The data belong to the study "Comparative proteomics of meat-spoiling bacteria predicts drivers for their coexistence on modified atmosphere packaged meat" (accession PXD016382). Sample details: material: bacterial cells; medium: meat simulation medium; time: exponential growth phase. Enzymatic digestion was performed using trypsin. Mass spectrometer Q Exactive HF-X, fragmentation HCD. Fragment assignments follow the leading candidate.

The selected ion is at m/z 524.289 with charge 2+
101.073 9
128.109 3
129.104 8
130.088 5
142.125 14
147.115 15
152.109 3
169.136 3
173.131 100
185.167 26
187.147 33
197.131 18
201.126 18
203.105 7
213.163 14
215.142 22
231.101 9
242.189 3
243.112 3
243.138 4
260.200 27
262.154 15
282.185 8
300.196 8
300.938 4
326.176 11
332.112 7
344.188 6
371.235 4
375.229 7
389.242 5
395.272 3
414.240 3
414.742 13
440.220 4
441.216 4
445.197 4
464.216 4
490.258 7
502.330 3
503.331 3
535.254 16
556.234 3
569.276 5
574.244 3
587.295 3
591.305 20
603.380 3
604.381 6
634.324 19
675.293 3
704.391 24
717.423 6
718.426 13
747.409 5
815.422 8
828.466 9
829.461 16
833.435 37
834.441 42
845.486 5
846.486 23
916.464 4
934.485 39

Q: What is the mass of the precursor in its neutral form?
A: First m/z − 1.00728, then × 2: 1046.563 Da.

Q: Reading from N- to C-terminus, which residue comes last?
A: Lysine, symbol K.

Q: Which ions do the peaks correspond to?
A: y1-H2O (129.10), y1-NH3 (130.09), y1 (147.12), a2 (187.15), b2-H2O (197.13), b2 (215.14), y2-H2O (242.19), y2 (260.20), b3-H2O (326.18), TDD internal (332.11), b3 (344.19), y3 (375.23), LTDD internal (445.20), y4 (490.26), y5 (591.31), y6 (704.39), y7-H2O (815.42), y7 (833.44), y8 (934.49)

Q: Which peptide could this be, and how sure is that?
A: ITELTDDLK
Chance of being right: 0.99
Probable co-eluting peptide: VLSLVASDSR (2+, m/z 523.80): b2 (213.16), y2 (262.15), b3 (300.20), y4 (464.22), y5 (535.25), y6 (634.32), y7 (747.41), y8 (834.44)